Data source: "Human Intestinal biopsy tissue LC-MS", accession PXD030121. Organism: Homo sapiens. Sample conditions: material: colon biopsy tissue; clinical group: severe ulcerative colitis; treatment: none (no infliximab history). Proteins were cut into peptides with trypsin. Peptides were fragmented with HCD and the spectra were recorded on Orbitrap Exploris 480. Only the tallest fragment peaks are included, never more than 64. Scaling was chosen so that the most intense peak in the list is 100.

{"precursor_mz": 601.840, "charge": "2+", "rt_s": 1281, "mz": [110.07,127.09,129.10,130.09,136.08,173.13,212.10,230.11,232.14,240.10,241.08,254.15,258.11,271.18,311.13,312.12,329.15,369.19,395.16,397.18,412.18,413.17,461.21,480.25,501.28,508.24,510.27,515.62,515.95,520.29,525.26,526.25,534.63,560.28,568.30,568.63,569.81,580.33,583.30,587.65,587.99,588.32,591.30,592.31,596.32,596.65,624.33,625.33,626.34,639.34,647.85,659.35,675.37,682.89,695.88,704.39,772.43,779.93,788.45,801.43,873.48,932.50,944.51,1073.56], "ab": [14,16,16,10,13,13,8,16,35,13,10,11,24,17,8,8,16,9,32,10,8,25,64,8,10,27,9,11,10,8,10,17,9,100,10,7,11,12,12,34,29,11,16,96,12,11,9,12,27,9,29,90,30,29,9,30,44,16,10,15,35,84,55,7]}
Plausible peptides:
1. VK[Carbamyl]GSLGATGEIK (low)
Observed mass: 1201.665 Da
Fragment ions:
* 932.50 = y10
* 675.37 = y7
* 271.18 = b2
* 129.10 = y1-H2O
* 254.15 = b2-NH3
* 788.45 = y8
* 568.30 = b6-NH3
* 130.09 = y1-NH3
* 639.34 = b7-NH3